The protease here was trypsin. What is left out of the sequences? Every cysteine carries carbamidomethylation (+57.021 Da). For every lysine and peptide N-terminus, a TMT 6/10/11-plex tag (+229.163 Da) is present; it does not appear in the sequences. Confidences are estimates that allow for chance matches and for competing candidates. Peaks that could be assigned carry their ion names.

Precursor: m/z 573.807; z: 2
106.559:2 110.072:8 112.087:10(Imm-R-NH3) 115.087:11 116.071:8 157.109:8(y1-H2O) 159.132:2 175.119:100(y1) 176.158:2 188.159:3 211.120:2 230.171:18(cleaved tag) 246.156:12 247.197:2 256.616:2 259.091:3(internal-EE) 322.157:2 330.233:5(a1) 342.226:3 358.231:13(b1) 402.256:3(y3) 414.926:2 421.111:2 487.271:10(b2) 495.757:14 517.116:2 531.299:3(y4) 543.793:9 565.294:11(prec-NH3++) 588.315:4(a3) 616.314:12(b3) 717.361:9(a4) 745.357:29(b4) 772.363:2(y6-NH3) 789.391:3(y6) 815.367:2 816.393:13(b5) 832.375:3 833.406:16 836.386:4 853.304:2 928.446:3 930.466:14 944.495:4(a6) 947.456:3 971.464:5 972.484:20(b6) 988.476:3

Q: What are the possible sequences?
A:
#1 QEEEARR | fairly confident

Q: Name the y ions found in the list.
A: y1, y3, y4 and y6.